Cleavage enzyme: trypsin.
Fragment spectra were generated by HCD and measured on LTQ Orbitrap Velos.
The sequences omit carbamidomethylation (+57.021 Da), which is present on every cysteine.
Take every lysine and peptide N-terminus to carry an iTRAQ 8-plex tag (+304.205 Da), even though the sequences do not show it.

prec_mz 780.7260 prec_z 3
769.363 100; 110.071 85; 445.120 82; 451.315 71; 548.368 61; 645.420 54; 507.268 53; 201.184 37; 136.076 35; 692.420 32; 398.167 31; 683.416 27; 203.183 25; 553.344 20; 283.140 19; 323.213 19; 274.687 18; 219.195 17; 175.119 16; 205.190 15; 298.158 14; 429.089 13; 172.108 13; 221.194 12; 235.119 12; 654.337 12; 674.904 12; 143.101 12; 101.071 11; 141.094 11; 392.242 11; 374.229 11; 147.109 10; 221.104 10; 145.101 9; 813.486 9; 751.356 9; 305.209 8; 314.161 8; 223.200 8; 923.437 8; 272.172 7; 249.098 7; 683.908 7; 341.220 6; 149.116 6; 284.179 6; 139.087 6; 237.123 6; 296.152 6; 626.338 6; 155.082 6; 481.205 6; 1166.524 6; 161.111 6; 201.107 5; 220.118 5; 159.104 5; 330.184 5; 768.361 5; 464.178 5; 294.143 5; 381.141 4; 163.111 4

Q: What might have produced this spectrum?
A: SDFDPGQDTYQHPPK [confident, 99%]

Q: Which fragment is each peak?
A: 101.071 [immonium Q] | 110.071 [immonium H] | 136.076 [immonium Y] | 155.082 [PG internal] | 235.119 [HP internal] | 274.687 [y2++] | 283.140 [PGQ internal] | 305.209 [cleaved tag] | 323.213 [y3++] | 392.242 [b1] | 398.167 [DPGQ internal] | 451.315 [y1] | 507.268 [b2] | 548.368 [y2] | 626.338 [a3] | 645.420 [y3] | 654.337 [b3] | 751.356 [b4-H2O] | 769.363 [b4] | 923.437 [b6] | 1166.524 [b8]

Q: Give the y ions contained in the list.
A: y1, y2 and y3.